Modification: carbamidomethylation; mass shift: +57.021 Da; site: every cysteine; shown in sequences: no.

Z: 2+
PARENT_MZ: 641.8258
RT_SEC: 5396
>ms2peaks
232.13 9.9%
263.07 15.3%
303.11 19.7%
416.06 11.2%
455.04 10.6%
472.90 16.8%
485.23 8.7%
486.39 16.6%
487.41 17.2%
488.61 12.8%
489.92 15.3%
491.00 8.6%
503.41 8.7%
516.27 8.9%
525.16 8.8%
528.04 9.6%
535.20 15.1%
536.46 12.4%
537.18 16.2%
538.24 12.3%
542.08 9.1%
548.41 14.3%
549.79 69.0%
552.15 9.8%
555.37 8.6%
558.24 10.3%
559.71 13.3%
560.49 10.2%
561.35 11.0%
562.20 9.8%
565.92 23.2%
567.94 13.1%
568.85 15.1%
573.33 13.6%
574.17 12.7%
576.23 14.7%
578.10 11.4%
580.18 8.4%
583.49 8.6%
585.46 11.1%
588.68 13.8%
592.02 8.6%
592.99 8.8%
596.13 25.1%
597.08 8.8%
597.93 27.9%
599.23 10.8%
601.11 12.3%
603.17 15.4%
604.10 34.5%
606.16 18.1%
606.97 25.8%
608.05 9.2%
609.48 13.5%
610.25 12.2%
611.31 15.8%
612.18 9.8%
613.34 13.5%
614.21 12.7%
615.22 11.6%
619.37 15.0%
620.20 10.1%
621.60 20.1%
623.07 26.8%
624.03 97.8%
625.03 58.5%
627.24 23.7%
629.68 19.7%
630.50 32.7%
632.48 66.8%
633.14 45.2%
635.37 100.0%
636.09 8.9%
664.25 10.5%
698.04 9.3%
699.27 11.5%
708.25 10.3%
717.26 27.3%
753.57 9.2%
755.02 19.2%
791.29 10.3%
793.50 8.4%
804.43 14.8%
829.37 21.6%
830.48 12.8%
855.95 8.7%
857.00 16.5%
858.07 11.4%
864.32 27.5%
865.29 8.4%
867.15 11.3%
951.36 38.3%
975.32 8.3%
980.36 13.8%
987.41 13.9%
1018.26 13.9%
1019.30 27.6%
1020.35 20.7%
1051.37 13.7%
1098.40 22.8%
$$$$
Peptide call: ALFSFDDALAGR
Assignment confidence: secure, 99%
PTMs: none
Mass error: +1.3 ppm
Backbone bonds with an ion: 6 of 11
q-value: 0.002
Protein match: Peptidase B (pepB, P58473)
Protein positions: 319-330
Organism: Escherichia coli
Observed mass: 1281.637 Da
Specificity: one end was not made by the enzyme
Order not fixed by the main ion series: A1-L2, D6-L9, G11-R12
Labelled peaks: y2+ +GR (232.13), y3+ +A (303.11), y7+ (717.26), y8+ +F (864.32), y9+ +S (951.36), y10+ +F (1098.40), y10++ (549.79), b9+ (980.36), b10+ +A (1051.37), y7-H2O+ (699.27), p-H2O++ (632.48), y8+ isotope (865.29)

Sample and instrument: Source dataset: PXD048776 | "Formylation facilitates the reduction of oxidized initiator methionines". Organism(s): Escherichia coli. Proteolysis: trypsin. Fragmentation technique: CID. Low-resolution MS/MS; allow 0.5 m/z on fragment masses.